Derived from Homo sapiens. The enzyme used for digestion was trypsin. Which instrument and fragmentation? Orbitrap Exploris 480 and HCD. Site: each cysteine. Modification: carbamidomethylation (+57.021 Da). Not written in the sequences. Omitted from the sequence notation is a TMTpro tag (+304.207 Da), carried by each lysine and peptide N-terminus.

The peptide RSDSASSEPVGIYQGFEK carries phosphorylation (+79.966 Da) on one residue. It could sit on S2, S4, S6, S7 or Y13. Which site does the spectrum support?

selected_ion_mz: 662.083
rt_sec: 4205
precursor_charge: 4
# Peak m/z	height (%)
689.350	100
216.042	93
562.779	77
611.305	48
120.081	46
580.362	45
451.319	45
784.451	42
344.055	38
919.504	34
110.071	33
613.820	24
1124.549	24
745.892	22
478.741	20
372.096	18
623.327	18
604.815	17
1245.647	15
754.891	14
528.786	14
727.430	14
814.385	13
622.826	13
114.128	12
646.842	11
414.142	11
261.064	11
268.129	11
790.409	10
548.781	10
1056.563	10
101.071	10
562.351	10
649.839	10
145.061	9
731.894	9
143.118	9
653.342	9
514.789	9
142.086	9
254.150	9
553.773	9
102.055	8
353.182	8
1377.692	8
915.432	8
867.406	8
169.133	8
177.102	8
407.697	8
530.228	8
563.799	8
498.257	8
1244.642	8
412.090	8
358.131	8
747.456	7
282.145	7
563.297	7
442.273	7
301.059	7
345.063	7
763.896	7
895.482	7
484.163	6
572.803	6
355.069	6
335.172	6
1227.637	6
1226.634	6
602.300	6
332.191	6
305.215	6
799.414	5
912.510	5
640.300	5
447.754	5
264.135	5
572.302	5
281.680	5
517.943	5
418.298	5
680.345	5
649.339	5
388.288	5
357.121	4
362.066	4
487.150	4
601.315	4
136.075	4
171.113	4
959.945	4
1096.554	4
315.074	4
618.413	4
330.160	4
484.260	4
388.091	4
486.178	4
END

Take b(8)^2 at 562.779, b(9)^2 at 611.305 and b(11)^2 at 689.350: this evidence fits Y13 and not S7. Ion evidence (b(8)^2 at 562.779, b(9)^2 at 611.305 and b(11)^2 at 689.350) fits Y13, not S6. With the modification on Y13 there is a fit to b(8)^2 at 562.779, b(9)^2 at 611.305 and b(11)^2 at 689.350; with it on S4 there is not. Result: site Y13, RSDSASSEPVGIY(ph)QGFEK.

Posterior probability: 99%
Fragment ions:
101.071	immonium Q
102.055	immonium E
120.081	immonium F
136.075	immonium Y
143.118	int. GI-CO
171.113	int. GI
216.042	immonium Y(ph)
254.150	int. PVG
281.680	y(2)-H2O^2
305.215	whole tag
332.191	b(3)^2
357.121	int. IY(ph)
372.096	int. Y(ph)Q
414.142	int. GIY(ph)
447.754	y(5)-H2O^2
451.319	y(1)
498.257	b(7)^2
553.773	b(8)-H2O^2
562.351	y(2)-H2O
562.779	b(8)^2
580.362	y(2)
602.300	b(9)-H2O^2
611.305	b(9)^2
680.345	b(11)-H2O^2
689.350	b(11)^2
727.430	y(3)
745.892	b(12)^2
784.451	y(4)
867.406	b(13)^2
895.482	y(5)-NH3
912.510	y(5)
959.945	b(15)^2
1096.554	a(8)
1124.549	b(8)
1377.692	b(11)